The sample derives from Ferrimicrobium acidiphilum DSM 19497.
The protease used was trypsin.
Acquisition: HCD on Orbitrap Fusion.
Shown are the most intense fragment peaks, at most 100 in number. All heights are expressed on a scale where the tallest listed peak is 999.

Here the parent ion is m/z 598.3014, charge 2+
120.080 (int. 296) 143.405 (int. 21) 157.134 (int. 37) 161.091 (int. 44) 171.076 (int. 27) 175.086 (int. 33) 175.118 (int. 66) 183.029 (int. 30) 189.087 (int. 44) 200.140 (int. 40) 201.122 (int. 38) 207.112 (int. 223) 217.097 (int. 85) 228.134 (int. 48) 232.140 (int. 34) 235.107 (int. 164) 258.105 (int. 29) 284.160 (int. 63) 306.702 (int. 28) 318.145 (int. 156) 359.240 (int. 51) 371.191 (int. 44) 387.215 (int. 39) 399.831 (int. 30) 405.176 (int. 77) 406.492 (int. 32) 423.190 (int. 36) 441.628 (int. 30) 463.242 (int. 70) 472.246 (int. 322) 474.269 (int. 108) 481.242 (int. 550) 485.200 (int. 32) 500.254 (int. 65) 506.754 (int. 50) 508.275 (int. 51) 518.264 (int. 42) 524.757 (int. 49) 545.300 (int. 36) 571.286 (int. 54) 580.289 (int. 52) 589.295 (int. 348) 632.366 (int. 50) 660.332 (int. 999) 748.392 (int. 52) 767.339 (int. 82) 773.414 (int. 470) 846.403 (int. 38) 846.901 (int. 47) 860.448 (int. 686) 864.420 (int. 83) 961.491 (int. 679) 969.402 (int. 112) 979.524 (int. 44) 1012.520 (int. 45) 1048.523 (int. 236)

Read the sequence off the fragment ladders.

The uncharged mass of the precursor at m/z 598.3014 (2+) is 1194.588 Da.

y series, C-terminal residue first, counted from water plus a proton (19.018):
y1 175.118: +156.100 = R
y3 359.240: +184.122 = a gap consistent with A + L/I
y4 474.269: +115.029 = D
y5 589.295: +115.026 = D
y6 660.332: +71.037 = A
y7 773.414: +113.082 = L/I
y8 860.448: +87.034 = S
y9 961.491: +101.043 = T
y10 1048.523: +87.032 = S
Difference between MH+ and the last y ion: 147.07 = F

The b series is read from the N-terminus and starts from a proton (1.007):
b2 235.107: +234.100 = a gap consistent with A + Y, or F + S, or H + P
b4 423.190: +188.083 = a gap consistent with S + T

These steps get as far as FSTSLADD[184.122 Da]R, leaving the gaps open. Mass does not tell L from I, so L stands for either.

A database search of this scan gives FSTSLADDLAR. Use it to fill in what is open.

184.122 = LA (calculated 184.121)
Calculated mass 1194.588 Da; observed 1194.588 Da.

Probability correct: 99%
Peaks accounted for:
y1 175.12
y3 359.24
y4 474.27
y5 589.30
y6 660.33
y7 773.41
y7++ 387.22
y8 860.45
y9 961.49
y9++ 481.24
y10 1048.52
y10++ 524.76
b2 235.11
b4 423.19
y5-H2O 571.29
y9-H2O++ 472.25
b2-H2O 217.10
b3-H2O 318.15
b4-H2O 405.18
b5-H2O 518.26
a2 207.11
int ST-CO 161.09
int ST-H2O 171.08
int ST 189.09
int SL 201.12
imm F 120.08